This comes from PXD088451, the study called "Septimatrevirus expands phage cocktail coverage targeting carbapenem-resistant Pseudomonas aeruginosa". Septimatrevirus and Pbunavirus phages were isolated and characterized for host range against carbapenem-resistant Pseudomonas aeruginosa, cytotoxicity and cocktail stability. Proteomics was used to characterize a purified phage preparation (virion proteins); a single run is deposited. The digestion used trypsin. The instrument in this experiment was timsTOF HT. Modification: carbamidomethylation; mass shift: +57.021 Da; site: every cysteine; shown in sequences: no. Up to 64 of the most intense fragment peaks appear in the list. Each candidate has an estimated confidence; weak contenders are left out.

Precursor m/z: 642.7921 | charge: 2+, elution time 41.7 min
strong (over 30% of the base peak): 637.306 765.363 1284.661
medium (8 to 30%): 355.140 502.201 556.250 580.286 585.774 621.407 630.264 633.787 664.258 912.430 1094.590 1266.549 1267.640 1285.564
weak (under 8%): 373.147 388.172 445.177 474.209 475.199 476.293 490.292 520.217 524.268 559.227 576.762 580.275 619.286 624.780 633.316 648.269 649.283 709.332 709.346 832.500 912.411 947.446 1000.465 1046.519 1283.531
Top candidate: SMPGFM[Oxidation]DLASGR (confidence 0.60)
Neutral mass: 1283.570 Da
Fragment ions:
355.140 → b4-H2O
373.147 → b4
520.217 → b5
633.787 → prec-H2O++
765.363 → y7
912.430 → y8